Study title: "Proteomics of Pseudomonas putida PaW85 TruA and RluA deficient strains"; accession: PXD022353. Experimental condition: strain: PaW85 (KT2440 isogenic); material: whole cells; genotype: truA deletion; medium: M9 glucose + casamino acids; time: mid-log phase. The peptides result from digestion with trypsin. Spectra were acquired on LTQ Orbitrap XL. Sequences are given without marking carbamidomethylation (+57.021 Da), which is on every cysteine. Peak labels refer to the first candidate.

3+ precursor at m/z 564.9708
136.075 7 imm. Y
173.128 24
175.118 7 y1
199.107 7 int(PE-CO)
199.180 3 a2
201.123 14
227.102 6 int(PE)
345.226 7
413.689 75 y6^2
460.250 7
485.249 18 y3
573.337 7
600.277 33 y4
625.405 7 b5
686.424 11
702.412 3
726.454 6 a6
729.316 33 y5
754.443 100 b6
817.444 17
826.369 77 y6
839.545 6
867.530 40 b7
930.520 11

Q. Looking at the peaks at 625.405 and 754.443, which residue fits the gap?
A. The residue mass of glutamate (E) is 129.043, which matches the gap of 129.038.

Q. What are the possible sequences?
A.
  LLRLEELPEDFYR (99%)

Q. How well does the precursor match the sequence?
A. Referenced to the computed m/z of 564.9700, the error is +1.4 ppm.

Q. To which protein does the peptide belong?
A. histidine kinase (PP_3761, Q88GG3), residues 320 to 332.